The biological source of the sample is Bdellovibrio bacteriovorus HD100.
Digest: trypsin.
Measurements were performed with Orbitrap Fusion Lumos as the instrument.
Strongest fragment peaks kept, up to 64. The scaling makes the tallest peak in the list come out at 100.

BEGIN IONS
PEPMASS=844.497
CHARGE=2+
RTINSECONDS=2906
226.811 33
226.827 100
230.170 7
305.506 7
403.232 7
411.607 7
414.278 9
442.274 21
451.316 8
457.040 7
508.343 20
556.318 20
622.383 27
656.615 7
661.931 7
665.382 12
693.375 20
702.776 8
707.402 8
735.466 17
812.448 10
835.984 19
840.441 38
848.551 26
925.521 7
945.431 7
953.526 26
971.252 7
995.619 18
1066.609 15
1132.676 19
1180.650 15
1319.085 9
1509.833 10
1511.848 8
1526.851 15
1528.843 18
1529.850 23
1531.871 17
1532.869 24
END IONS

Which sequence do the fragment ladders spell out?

Taking the precursor at m/z 844.497 with its charge of 2+, we get a neutral mass of 1686.979 Da.

y ladder as read from the C-terminus, with water plus a proton (19.018) as the base:
y1 451.316: +432.298 = K(+304.21)
y2 508.343: +57.027 = G
y3 622.383: +114.040 = N
y4 735.466: +113.083 = L/I
y5 848.551: +113.085 = L/I
y6 995.619: +147.068 = F
y7 1132.676: +137.057 = H
MH+ - last y ion: 555.31 = perhaps H + N, after taking off the terminal +304.21 (order unknown)

b ladder, read from the N-terminal end, beginning with a proton (1.007):
b1 442.274: +441.267 = H with the terminal +304.21
b2 556.318: +114.044 = N
b3 693.375: +137.057 = H
b4 840.441: +147.066 = F
b5 953.526: +113.085 = L/I
b6 1066.609: +113.083 = L/I
b7 1180.650: +114.041 = N
The gap from the last b ion to the whole peptide (MH+, less water) is 489.33, which corresponds to perhaps G + K(+304.21) (order unknown)

The spectrum is assigned to (+304.21)-HNHFLLNGK(+304.21), calculated mass 1686.982 Da. These steps cannot tell L from I.

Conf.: 0.99
Fragment annotation: a1 at 414.278, b1 at 442.274, y1 at 451.316, y2 at 508.343, b2 at 556.318, y3 at 622.383, a3 at 665.382, b3 at 693.375, y4 at 735.466, a4 at 812.448, p-NH3++ at 835.984, b4 at 840.441, y5 at 848.551, b5 at 953.526, y6 at 995.619, b6 at 1066.609, y7 at 1132.676, b7 at 1180.650